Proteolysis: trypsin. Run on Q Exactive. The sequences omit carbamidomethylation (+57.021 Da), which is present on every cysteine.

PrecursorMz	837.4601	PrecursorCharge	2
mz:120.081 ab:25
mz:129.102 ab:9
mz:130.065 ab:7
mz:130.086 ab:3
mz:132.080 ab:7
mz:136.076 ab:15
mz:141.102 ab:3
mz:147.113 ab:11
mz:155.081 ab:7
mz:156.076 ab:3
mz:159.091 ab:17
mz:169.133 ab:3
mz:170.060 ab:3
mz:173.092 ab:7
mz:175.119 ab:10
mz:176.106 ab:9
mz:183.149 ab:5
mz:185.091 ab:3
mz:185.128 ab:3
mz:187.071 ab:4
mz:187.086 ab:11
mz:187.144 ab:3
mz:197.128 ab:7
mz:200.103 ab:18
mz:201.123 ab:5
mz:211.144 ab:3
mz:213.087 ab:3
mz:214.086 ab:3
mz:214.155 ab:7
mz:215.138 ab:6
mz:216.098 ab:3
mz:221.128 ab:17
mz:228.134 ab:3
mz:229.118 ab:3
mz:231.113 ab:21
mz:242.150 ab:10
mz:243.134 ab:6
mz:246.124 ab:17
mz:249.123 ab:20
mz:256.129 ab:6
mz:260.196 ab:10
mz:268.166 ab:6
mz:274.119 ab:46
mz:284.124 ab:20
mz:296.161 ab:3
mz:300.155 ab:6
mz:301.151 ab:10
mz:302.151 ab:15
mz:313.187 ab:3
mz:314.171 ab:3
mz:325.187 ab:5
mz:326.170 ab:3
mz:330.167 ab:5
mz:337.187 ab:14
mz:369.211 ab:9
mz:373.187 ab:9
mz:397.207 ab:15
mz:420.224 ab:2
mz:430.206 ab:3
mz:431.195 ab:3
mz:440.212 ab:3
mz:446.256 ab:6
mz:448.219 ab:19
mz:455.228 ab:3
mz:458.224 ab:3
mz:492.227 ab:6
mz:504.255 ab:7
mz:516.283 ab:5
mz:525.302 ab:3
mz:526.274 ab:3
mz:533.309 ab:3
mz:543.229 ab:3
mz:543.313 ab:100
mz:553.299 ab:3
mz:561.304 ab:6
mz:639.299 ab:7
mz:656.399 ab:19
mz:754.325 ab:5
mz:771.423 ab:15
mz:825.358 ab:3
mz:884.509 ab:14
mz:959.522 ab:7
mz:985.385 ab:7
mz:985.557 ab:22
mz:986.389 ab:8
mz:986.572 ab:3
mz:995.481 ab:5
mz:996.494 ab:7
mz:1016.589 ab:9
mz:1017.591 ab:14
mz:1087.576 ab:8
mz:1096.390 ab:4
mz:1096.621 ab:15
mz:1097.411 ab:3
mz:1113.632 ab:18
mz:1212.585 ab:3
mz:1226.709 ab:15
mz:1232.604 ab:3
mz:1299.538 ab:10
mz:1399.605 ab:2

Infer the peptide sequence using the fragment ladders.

The uncharged mass of the precursor at m/z 837.4601 (2+) is 1672.906 Da.

For the y series, read from the C-terminus and start from water plus a proton (19.018):
y1 147.113: +128.095 = K
y2 260.196: +113.083 = L/I
y? 446.256: +186.060 = perhaps W, or A + D, or E + G (order unknown)
y? 543.313: +97.057 = P
y? 656.399: +113.086 = L/I
y? 771.423: +115.024 = D
y? 884.509: +113.086 = L/I
y? 985.557: +101.048 = T
y? 1226.709: +241.152 = perhaps L/I + Q (order unknown)
MH+ exceeds the last y ion by 447.20, corresponding to an unassigned stretch

For the b series, read from the N-terminus and start from a proton (1.007):
b2 249.123: +248.116 = perhaps F + T (order unknown)
b4 448.219: +199.096 = perhaps A + Q (order unknown)
b5 561.304: +113.085 = L/I

Between the cleavages of b 561.304 and y 985.557, by the precursor mass: 128.06 = Q

So far the sequence reads <248.116><199.096>LQTLDLP<186.060>LK, with masses in place of the unread parts. L stands for leucine or isoleucine, which have the same mass.

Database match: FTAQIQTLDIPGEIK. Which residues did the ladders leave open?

FT weighs 248.116, for the gap of 248.116.
AQ weighs 199.096, for the gap of 199.096.
GE weighs 186.064, for the gap of 186.060.
Its calculated mass is 1672.904 Da, and the precursor gives 1672.906.

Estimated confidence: confident
Peaks accounted for: y5 = 543.313; immonium F = 120.081; y9 = 985.557; b2-H2O = 231.113; b2 = 249.123; internal PGE = 284.124; y6 = 656.399; b4 = 448.219; a2 = 221.128; b3-H2O = 302.151; y7 = 771.423; internal IPGE = 397.207; y11 = 1226.709; y8 = 884.509; y1 = 147.113; internal TAQ = 301.151; y2 = 260.196; y1-H2O = 129.102; internal GEI = 300.155; internal IPG = 268.166; b5 = 561.304; y4 = 446.256; internal TLD = 330.167; internal QTLD = 458.224; b4-H2O = 430.206; internal DIP = 326.170; a5 = 533.309; y5-H2O = 525.302; internal AQI = 313.187; y1-NH3 = 130.086; b4-NH3 = 431.195; a4 = 420.224